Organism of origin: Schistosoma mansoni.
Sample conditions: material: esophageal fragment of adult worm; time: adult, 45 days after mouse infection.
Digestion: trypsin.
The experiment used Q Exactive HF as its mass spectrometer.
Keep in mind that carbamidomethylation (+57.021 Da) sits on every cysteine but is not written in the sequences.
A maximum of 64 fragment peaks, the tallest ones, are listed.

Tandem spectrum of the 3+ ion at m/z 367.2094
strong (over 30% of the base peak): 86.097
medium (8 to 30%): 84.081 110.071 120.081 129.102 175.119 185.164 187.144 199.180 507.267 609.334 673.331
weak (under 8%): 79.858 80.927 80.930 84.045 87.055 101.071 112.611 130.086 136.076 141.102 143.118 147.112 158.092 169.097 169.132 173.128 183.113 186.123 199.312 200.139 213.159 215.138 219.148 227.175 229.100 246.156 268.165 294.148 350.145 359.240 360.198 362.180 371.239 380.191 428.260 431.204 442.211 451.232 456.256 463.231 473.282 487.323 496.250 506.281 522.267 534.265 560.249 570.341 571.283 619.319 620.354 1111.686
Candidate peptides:
* LVTLLEHM[Oxidation]K: very high
Mods: oxidation on M8 | Elemental formula: C49H86N12O14S | Mass error: -3.9 ppm | Intensity explained: 50% | Observed mass: 1098.606 Da | Stretches of unproven order: L1-V2, T3-L4
Fragment annotation: L/I immonium 86.097, a2 185.164, y5 673.331, H immonium 110.071, y1-H2O 129.102, K-NH3 immonium 84.081, y5-CH4SO 609.334, y4-CH4SO 496.250, E-H2O immonium 84.045, b2 213.159, int(LEH) 380.191, y1 147.112, y2 294.148, y3 431.204, y1-NH3 130.086, int(LEH-H2O) 362.180, y4 560.249